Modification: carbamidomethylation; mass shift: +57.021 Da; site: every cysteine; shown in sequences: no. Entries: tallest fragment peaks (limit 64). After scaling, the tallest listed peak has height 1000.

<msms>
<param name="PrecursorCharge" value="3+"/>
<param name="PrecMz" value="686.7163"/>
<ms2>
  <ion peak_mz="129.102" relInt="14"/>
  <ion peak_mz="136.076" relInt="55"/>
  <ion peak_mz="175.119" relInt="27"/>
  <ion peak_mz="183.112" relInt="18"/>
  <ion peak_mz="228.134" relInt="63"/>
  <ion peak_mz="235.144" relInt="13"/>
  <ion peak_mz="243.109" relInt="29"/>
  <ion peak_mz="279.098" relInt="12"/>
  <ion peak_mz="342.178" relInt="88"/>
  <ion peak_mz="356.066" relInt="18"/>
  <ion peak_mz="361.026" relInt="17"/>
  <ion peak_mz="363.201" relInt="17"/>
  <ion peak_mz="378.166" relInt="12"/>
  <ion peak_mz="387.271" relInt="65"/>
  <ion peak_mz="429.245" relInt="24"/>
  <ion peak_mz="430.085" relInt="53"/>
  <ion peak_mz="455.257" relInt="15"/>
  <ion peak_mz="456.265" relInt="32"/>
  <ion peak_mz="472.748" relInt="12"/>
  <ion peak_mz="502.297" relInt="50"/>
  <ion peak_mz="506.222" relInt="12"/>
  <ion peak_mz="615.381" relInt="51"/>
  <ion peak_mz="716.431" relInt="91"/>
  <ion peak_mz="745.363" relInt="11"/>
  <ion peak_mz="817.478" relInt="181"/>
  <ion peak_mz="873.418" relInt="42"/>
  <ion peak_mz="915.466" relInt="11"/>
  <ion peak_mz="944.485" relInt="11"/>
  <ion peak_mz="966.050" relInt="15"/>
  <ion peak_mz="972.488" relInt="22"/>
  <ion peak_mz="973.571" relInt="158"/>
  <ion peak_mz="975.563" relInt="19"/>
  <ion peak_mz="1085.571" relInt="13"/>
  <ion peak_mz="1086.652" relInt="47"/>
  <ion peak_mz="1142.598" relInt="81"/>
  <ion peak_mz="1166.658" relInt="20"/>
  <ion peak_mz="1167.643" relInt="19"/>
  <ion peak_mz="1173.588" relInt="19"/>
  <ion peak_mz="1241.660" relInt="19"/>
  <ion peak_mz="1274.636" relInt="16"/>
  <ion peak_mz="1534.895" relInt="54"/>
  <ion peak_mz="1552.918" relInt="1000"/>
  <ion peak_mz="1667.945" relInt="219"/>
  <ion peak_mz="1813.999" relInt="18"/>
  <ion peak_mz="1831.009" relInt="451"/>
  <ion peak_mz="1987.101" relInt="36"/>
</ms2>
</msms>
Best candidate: AGVYDPNRVLGVTTLDIVR (confidence 0.99)
Elemental formula: C91H152N26O28; Monoisotopic mass: 2057.1269 Da; Intensity explained: 84%; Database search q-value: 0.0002; Residues the ladder does not order: G2-V3, P6-R8, I17-V18
Interpreted peaks: imm Y at 136.076, y1 at 175.119, b3 at 228.134, int(YD) at 279.098, int(VYD) at 378.166, y3 at 387.271, y4 at 502.297, b5 at 506.222, y5 at 615.381, y6 at 716.431, y7 at 817.478, b8 at 873.418, b9 at 972.488, y9 at 973.571, b10 at 1085.571, y10 at 1086.652, b11 at 1142.598, b12 at 1241.660, y14-H2O at 1534.895, y14 at 1552.918, y15 at 1667.945, y16 at 1831.009, y18 at 1987.101

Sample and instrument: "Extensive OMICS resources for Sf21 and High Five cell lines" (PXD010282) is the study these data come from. The study's record names Spodoptera frugiperda and Trichoplusia ni. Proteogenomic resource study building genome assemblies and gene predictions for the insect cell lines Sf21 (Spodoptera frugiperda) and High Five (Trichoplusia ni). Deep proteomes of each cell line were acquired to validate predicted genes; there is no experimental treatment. Sample conditions: strain: High Five; material: cells; extract: tryptic peptides, high pH reversed-phase prefractionated; method: MaxQuant Andromeda peak list, HCD FTMS. For digestion, trypsin was used. Fragment m/z values are singly charged equivalents where a charge could be assigned, and as recorded otherwise.